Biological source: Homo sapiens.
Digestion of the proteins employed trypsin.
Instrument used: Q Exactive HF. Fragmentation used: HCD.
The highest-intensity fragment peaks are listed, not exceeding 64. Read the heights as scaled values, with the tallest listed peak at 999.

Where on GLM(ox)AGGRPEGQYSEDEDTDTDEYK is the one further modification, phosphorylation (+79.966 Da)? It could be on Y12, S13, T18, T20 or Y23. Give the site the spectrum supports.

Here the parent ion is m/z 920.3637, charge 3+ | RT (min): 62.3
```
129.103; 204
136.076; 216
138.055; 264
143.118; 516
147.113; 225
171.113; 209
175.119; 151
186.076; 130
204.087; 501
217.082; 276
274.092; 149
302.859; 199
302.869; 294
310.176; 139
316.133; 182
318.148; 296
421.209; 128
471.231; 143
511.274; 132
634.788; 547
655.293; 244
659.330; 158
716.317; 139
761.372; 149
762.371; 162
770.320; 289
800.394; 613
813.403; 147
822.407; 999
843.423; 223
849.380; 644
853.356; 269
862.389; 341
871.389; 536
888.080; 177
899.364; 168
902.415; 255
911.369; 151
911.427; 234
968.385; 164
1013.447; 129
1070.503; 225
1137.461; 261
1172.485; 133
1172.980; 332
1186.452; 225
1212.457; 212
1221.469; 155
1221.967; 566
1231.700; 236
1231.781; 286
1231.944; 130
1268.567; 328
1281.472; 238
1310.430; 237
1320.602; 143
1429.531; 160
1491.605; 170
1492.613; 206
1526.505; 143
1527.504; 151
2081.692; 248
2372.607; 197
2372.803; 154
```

T18 is the site: GLM(ox)AGGRPEGQYSEDEDT(ph)DTDEYK. y(5) at 655.293 and y(6) at 770.320 can be explained by T18 but not by T20. ion(s): y(10) at 1310.430 and b(13) at 1320.602 | fits: T18 | does not fit: S13. Judged by y(2) at 310.176, y(5) at 655.293 and y(6) at 770.320, the fit is to T18 and not to Y23.

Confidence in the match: very strong, 98%
What each peak is: 129.10 y(1)-H2O, 136.08 imm(Y), 143.12 a(2), 147.11 y(1), 171.11 b(2), 310.18 y(2), 318.15 b(3), 421.21 y(3)-H2O, 655.29 y(5), 659.33 b(7), 716.32 b(14)-H2O 2+, 770.32 y(6), 853.36 y(7)-H3PO4, 968.39 y(8)-H3PO4, 1070.50 b(11), 1172.49 y(21)-H3PO4 2+, 1172.98 y(21)-H3PO4 2+ M+1, 1212.46 y(10)-H3PO4, 1221.47 y(21) 2+, 1310.43 y(10), 1320.60 b(13), 1526.51 y(12), 1527.50 y(12) M+1